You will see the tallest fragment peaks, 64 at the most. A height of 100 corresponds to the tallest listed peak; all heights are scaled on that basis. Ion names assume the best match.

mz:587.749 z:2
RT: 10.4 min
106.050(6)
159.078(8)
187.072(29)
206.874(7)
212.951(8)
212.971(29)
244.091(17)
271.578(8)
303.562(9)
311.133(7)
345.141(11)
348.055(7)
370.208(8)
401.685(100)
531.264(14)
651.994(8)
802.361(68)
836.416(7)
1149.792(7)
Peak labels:
- y7, 531.264
- y9, 802.361
- y9^2+, 401.685
- b2, 187.072
- b3, 244.091
- a2, 159.078
First choice: GEGEPC[Propionamide]GGGGAGR, 0.90
Mods: propionamide on C6
Calculated monoisotopic mass: 1173.4833 Da
Bond coverage: 4 of 12
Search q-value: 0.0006
Source protein: Insulin-like growth factor-binding protein 7 (IGFBP7, F1MPP2)
Location: 66-78
Species: Bos taurus
Neutral mass: 1173.483 Da
Stretches of unproven order: G1-E2, P5-C6, G7-R13

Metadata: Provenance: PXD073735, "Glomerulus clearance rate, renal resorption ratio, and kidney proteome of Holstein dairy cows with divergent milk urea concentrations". Sample species: Bos taurus. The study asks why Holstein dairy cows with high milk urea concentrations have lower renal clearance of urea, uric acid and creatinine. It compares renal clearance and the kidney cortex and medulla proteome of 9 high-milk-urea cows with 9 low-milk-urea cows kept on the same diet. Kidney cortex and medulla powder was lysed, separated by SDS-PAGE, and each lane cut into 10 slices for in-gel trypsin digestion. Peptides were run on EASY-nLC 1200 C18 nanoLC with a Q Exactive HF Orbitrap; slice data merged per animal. Sample details: strain: German Holstein; material: kidney cortex and medulla; medium: total mixed ration, 15% crude protein. Digest: trypsin. Analysis was carried out on Q Exactive HF.